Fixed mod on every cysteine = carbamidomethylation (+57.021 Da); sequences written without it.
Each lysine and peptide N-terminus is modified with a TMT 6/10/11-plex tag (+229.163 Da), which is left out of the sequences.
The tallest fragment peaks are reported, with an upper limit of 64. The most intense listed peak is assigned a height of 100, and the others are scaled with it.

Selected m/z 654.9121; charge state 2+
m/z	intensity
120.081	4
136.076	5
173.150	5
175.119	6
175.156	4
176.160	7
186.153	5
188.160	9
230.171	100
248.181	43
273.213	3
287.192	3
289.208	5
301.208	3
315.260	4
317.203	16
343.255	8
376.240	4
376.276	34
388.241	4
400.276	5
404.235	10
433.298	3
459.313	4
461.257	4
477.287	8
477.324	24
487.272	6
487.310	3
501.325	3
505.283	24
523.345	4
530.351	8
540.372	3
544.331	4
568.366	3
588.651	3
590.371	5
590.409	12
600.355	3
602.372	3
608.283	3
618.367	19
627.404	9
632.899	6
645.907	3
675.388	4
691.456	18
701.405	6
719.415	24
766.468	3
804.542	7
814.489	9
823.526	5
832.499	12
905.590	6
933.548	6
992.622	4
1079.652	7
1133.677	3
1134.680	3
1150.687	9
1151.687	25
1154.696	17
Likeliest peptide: SSTLTLTK, probability 99%
PTMs: only the fixed ones | Molecular formula: C52[13C]8H107N11[15N]2O18 | Monoisotopic mass: 1307.8066 Da | Matched intensity: 59% | Bonds covered: 7 of 7 | Peptide ends: one end was not made by the enzyme | Residues the ladder does not order: none
Fragment ions: 230.171 (tag ion) | 289.208 (a1) | 317.203 (b1) | 376.240 (a2) | 376.276 (y1) | 404.235 (b2) | 459.313 (y2-H2O) | 477.287 (a3) | 477.324 (y2) | 487.272 (b3-H2O) | 505.283 (b3) | 590.371 (a4) | 590.409 (y3) | 600.355 (b4-H2O) | 618.367 (b4) | 645.907 (prec-H2O++) | 691.456 (y4) | 701.405 (b5-H2O) | 719.415 (b5) | 804.542 (y5) | 814.489 (b6-H2O) | 832.499 (b6) | 905.590 (y6) | 933.548 (b7) | 992.622 (y7)

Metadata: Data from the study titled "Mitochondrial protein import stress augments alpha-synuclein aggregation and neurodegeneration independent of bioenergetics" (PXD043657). Sample origin: Mus musculus. Conditions of this sample: material: spinal cord, Triton X-100 insoluble fraction; extract: 0.5% Triton X-100 insoluble fraction. The protease used was trypsin. Instrument of acquisition: Orbitrap Fusion Lumos.